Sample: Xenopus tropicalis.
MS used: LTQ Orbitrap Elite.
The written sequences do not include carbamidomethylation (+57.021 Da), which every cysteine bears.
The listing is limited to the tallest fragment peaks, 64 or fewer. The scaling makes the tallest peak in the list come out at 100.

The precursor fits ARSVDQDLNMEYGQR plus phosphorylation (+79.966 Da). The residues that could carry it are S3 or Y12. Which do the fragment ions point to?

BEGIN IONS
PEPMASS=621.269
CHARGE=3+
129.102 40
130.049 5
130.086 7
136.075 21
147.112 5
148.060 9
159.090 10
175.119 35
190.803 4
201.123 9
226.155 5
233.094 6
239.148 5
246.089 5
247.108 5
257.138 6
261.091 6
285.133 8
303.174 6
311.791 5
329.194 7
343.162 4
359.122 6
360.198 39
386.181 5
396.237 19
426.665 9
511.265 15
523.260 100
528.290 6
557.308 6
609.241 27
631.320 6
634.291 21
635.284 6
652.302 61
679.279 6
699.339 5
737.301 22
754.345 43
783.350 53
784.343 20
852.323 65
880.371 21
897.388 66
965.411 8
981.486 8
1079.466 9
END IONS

Localized to S3: ARS[Phospho]VDQDLNMEYGQR. On the basis of y4 at 523.260, b7 at 852.323 and y7 at 897.388, the site that fits is S3, not Y12.

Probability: 0.99
Assigned peaks: {"Y immonium": 136.08, "y1": 175.12, "internal-ME-CO": 233.09, "internal-NM": 246.09, "internal-ME": 261.09, "y2": 303.17, "internal-VDQ": 343.16, "internal-DQD": 359.12, "y3": 360.20, "b4-H3PO4": 396.24, "b7^2+": 426.67, "b5-H3PO4": 511.27, "y4": 523.26, "b5": 609.24, "y5-H2O": 634.29, "y5-NH3": 635.28, "y5": 652.30, "b6": 737.30, "b7-H3PO4": 754.35, "y6": 783.35, "y6 M+1": 784.34, "b7": 852.32, "y7-NH3": 880.37, "y7": 897.39, "b8": 965.41, "b9-H3PO4": 981.49, "b9": 1079.47}